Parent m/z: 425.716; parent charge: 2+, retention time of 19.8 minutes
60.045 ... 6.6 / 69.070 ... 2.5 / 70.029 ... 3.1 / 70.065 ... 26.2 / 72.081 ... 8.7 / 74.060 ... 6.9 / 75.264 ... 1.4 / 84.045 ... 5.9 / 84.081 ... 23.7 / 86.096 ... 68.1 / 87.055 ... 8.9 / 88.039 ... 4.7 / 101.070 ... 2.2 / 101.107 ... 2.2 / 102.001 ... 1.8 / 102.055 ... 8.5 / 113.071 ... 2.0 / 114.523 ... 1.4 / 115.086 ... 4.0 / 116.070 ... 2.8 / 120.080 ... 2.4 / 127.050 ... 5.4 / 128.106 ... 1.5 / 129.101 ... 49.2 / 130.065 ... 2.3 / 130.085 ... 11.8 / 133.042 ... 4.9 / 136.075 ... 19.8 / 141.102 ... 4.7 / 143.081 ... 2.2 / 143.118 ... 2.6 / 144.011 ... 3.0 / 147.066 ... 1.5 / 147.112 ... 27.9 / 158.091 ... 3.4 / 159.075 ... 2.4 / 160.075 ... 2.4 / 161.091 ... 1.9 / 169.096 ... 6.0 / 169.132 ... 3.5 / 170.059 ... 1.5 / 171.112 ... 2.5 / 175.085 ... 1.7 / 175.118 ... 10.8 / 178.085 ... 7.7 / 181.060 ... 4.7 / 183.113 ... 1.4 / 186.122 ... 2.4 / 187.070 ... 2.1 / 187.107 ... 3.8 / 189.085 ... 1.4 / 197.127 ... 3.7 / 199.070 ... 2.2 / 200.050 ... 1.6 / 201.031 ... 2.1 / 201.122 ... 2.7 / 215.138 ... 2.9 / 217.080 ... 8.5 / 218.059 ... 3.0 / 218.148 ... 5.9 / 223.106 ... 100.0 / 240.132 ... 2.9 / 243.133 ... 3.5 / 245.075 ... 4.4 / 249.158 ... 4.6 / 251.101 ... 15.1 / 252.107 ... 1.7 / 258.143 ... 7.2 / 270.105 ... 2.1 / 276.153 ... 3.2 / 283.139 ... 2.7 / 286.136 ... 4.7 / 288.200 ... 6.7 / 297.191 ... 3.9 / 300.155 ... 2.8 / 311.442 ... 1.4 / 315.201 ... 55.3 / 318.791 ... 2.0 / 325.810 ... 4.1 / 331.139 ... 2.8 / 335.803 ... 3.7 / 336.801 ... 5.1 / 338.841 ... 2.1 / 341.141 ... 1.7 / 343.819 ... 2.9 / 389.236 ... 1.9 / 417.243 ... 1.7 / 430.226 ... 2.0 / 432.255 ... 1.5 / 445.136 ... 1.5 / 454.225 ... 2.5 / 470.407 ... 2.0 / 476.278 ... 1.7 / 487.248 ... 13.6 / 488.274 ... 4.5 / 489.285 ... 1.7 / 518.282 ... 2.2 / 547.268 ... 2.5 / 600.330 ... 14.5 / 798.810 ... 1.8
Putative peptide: SYIGDPAK 50% or SYLGDPAK 50%
Precursor neutral mass: 849.417 Da
What each peak is, assuming the first:
223.106  a2
86.096  imm(L/I)
315.201  y3
129.101  y1-H2O
147.112  y1
70.065  imm(P)
84.081  imm(K-NH3)
136.075  imm(Y)
251.101  b2
600.330  y6
487.248  y5
130.085  y1-NH3
60.045  a1
169.096  int(PA)
218.148  y2
88.039  imm(D)
141.102  int(PA-CO)
286.136  int(IGD)
297.191  y3-H2O
201.122  y2-NH3
143.118  int(IG-CO)
171.112  int(IG)
101.107  imm(K)
270.105  int(GDP)
430.226  y4
341.141  int(GDPA)

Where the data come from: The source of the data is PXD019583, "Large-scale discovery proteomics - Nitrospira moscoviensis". Taxonomy: Nitrospira moscoviensis. Sample conditions: run type: fraction series; strain: M-1; genome: NZ_CP011801.1; material: cells; medium: NOB mineral salts medium with nitrite; setting: membrane bioreactor, steady state; extract: soluble protein fraction, high pH reversed-phase fractionated; fraction: high pH fraction 1. Proteins were proteolysed with trypsin. Instrument | Q Exactive.